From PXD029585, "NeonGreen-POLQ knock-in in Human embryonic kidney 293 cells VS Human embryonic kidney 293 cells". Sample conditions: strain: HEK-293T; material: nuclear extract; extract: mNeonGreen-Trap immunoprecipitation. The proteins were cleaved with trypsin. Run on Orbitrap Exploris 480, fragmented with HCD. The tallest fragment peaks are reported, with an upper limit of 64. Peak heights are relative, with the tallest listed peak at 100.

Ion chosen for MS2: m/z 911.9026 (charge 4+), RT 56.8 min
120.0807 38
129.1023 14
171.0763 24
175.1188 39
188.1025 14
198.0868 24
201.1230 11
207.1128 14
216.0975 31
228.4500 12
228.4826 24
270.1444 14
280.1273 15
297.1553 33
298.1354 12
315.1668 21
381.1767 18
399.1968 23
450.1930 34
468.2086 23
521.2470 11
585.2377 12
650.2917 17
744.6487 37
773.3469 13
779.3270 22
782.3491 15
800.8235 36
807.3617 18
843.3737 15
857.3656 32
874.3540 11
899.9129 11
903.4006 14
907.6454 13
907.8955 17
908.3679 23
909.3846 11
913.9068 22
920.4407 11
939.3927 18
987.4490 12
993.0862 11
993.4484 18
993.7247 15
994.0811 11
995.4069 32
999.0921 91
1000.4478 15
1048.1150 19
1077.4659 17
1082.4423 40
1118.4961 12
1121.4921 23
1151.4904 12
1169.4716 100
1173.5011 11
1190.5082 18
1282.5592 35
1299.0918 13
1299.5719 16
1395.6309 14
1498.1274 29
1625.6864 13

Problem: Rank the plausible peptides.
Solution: QSVTSFPDADAFHHQVHDDDLLSSSEEECKDR [99%]

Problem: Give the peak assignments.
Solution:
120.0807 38 F immonium
129.1023 14 unassigned
171.0763 24 unassigned
175.1188 39 y1
188.1025 14 a2
198.0868 24 b2-H2O
201.1230 11 int VT
207.1128 14 unassigned
216.0975 31 b2
228.4500 12 unassigned
228.4826 24 unassigned
270.1444 14 unassigned
280.1273 15 unassigned
297.1553 33 b3-H2O
298.1354 12 b3-NH3
315.1668 21 b3
381.1767 18 unassigned
399.1968 23 unassigned
450.1930 34 unassigned
468.2086 23 unassigned
521.2470 11 y4
585.2377 12 y10(2+)
650.2917 17 y5
744.6487 37 unassigned
773.3469 13 unassigned
779.3270 22 y6
782.3491 15 unassigned
800.8235 36 unassigned
807.3617 18 unassigned
843.3737 15 unassigned
857.3656 32 unassigned
874.3540 11 unassigned
899.9129 11 unassigned
903.4006 14 unassigned
907.6454 13 prec-NH3(4+)
907.8955 17 prec-NH3(4+) M+1
908.3679 23 y7
909.3846 11 unassigned
913.9068 22 unassigned
920.4407 11 unassigned
939.3927 18 y16(2+)
987.4490 12 unassigned
993.0862 11 unassigned
993.4484 18 unassigned
993.7247 15 unassigned
994.0811 11 unassigned
995.4069 32 y8
999.0921 91 b27(3+)
1000.4478 15 unassigned
1048.1150 19 y27(3+)
1077.4659 17 unassigned
1082.4423 40 y9
1118.4961 12 unassigned
1121.4921 23 y19(2+)
1151.4904 12 unassigned
1169.4716 100 y10
1173.5011 11 b21-NH3(2+)
1190.5082 18 unassigned
1282.5592 35 y11
1299.0918 13 y22(2+)
1299.5719 16 unassigned
1395.6309 14 y12
1498.1274 29 b27(2+)
1625.6864 13 y14